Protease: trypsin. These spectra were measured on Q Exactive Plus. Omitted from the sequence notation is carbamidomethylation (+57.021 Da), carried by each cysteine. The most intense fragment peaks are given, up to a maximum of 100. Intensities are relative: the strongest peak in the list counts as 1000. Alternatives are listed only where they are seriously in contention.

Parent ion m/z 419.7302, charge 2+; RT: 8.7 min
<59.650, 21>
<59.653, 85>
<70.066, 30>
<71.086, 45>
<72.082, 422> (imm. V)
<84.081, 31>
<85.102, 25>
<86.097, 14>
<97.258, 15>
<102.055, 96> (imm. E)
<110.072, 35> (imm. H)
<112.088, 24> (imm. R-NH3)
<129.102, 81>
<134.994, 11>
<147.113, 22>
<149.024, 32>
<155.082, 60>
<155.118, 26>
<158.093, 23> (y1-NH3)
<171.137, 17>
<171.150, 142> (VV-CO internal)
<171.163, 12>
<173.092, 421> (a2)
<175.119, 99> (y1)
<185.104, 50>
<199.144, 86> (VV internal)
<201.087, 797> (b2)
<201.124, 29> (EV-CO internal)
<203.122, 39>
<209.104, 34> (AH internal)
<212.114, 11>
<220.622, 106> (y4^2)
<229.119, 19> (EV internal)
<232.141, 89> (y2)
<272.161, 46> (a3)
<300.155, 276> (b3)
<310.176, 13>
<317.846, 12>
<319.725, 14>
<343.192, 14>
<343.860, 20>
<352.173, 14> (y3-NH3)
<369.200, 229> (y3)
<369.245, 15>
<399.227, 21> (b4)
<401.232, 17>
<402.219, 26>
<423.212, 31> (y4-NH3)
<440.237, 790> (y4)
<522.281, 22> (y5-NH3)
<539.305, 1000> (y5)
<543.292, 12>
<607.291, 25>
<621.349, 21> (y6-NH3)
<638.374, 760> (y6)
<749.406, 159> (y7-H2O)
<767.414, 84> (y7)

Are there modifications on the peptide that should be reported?
Negative.

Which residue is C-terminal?
Residue: arginine (R).

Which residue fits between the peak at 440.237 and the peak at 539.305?
The peaks are 99.068 apart, matching valine (V) with residue mass 99.068.

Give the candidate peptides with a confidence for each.
AEVVAHGR (0.99)

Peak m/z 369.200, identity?
m/z 369.200, ion y3, the last 3 residues (HGR), charge 1+.